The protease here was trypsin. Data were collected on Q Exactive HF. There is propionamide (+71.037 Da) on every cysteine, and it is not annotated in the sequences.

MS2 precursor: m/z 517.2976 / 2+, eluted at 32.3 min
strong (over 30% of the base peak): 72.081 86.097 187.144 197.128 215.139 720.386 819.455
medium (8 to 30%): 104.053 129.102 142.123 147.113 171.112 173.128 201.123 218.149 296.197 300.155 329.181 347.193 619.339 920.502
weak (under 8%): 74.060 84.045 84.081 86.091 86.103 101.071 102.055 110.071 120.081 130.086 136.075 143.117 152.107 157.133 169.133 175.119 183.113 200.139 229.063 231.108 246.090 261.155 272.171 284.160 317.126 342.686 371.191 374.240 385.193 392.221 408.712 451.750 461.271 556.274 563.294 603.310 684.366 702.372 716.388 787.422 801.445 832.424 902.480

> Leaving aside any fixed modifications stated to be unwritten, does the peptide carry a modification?
No, nothing to report.

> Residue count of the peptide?
Length: 10 residues.

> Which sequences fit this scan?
{"ITVTTGSNIK": "secure, 99%"}

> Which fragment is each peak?
V immonium = 72.081; T immonium = 74.060; K-NH3 immonium = 84.081; L/I immonium = 86.097; y1-H2O = 129.102; y1-NH3 = 130.086; y1 = 147.113; internal TV-CO = 173.128; internal TV-H2O = 183.113; a2 = 187.144; b2-H2O = 197.128; internal TV = 201.123; b2 = 215.139; b3-H2O = 296.197; y3 = 374.240; y9-H2O(2+) = 451.750; y4 = 461.271; y6 = 619.339; y7-H2O = 702.372; y7 = 720.386; y8-H2O = 801.445; y8 = 819.455; y9 = 920.502

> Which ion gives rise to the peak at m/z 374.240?
mz=374.240; ion=y3; description=the last 3 residues (NIK), charge 1+